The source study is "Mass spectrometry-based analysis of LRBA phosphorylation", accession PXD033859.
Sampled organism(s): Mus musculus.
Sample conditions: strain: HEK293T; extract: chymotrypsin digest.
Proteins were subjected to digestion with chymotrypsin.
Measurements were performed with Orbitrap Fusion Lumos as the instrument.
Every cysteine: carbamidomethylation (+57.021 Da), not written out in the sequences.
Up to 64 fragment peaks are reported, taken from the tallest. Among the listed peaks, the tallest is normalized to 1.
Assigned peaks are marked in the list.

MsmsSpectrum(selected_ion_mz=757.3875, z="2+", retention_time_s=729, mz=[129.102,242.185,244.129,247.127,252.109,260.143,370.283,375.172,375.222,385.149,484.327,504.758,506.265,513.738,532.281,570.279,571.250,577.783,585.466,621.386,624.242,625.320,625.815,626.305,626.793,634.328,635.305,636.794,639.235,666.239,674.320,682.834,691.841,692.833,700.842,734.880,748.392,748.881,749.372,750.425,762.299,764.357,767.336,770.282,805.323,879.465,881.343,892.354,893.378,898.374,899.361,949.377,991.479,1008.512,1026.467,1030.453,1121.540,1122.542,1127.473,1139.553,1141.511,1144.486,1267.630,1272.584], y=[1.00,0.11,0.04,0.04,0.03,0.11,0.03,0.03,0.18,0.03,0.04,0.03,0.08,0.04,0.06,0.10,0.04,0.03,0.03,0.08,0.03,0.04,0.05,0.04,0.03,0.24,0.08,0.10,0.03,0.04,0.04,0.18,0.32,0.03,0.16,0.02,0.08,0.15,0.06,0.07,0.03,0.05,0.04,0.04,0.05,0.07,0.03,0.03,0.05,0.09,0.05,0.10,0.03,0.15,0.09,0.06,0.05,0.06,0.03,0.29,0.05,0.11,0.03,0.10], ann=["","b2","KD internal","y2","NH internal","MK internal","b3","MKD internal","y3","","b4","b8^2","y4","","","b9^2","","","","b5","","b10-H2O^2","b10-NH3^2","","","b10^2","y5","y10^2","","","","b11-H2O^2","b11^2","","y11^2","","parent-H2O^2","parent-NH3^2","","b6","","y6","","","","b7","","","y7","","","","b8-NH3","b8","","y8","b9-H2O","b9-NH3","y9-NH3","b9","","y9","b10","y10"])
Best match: LKKNHEEEMKDL
Confidence: 0.99
Modified residues: none; Calculated mass: 1512.7606 Da; Share of listed intensity explained: 61%; Cleavages seen: 11 of 11; Protein: Keratin, type I cytoskeletal 10 (KRT10, P13645); Residues whose order the peaks leave open: none